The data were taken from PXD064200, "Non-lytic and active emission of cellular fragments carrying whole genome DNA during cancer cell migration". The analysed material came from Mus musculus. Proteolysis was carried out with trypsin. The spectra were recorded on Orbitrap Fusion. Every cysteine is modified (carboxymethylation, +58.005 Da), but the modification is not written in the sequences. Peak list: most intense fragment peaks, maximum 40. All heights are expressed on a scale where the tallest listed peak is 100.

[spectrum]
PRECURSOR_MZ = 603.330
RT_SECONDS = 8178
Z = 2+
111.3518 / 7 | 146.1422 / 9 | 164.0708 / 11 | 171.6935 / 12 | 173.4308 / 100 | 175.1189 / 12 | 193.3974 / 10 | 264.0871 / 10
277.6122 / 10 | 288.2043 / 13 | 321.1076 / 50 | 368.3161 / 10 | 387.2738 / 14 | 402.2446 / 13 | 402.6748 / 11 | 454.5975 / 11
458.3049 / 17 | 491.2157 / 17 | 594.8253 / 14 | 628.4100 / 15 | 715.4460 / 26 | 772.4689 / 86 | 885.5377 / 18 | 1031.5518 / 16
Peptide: [Formyl]-YELGSGLAVLR, probability 85%
Chemical formula: C54H88N14O17
Intensity explained: 60%
Cleavages seen: 8 of 10
Protein: Basement membrane-specific heparan sulfate proteoglycan core protein (Hspg2, Q05793)
Location: 3310-3320
Neutral mass: 1204.645 Da
Peak assignments: 175.12 y_1; 288.20 y_2; 387.27 y_3; 458.30 y_4; 628.41 y_6; 715.45 y_7; 772.47 y_8; 885.54 y_9; 321.11 b_2; 491.22 b_4; 1031.55 b_10; 164.07 a_1; 594.83 precursor-NH3++